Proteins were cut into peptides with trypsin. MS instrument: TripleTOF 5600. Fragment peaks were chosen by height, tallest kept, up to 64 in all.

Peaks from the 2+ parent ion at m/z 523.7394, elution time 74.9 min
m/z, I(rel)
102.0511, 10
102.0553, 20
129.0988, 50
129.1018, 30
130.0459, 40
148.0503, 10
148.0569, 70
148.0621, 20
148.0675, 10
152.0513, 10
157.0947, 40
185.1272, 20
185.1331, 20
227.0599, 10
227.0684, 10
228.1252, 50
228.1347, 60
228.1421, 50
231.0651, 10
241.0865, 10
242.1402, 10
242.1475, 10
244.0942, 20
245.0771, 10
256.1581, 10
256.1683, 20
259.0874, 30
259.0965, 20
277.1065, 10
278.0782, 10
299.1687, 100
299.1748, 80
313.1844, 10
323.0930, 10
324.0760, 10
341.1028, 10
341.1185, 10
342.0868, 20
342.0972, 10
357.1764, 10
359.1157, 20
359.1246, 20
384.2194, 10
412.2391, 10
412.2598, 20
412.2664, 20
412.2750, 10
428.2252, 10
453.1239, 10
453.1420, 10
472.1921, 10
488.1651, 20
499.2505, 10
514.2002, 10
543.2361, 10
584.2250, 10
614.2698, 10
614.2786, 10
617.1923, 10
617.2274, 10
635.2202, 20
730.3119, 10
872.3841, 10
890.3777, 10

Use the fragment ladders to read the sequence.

The precursor, m/z 523.7394 with charge state 2+, has neutral mass 1045.464 Da.

Starting from water plus a proton (19.018), the y series reads from the C-terminus:
y1 148.0621: +129.0443 = E
y2 277.1065: +129.0444 = E
y? 635.2202: +358.1137 = an unread stretch
y? 890.3777: +255.1575 = a gap that may be R + V (this step gives no order)
Delta mass, final y ion to intact peptide (MH+): 156.09 = a gap that may be R, or G + V (this step gives no order)

b ions read from the N-terminal end; the starting point is a proton (1.007):
b? 157.0947: +156.0874 = a gap that may be R, or G + V (this step gives no order)
b? 228.1347: +71.0400 = A
b? 299.1687: +71.0340 = A
b? 412.2598: +113.0911 = L/I

What the steps support is [156.0874 Da]AAL[358.1137 Da]EE; they leave the rest open. Leu and Ile weigh the same, so both are written L.

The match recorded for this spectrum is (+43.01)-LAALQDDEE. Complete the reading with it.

156.0874: (+43.01)-L, 156.090 by calculation
358.1137: QDD, 358.112 by calculation
Calculated mass 1045.456 Da; observed 1045.464 Da.

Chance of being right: 0.90
Peaks accounted for: y1 (148.0621) | y2 (277.1065) | y5 (635.2202) | y8 (890.3777) | b1 (157.0947) | b2 (228.1347) | b3 (299.1687) | b4 (412.2598) | y2-H2O (259.0965) | y8-H2O (872.3841) | a1 (129.1018) | int. AAL (256.1683) | int. LQD (357.1764) | int. QDD (359.1246) | int. QDDE (488.1651) | E immonium (102.0553)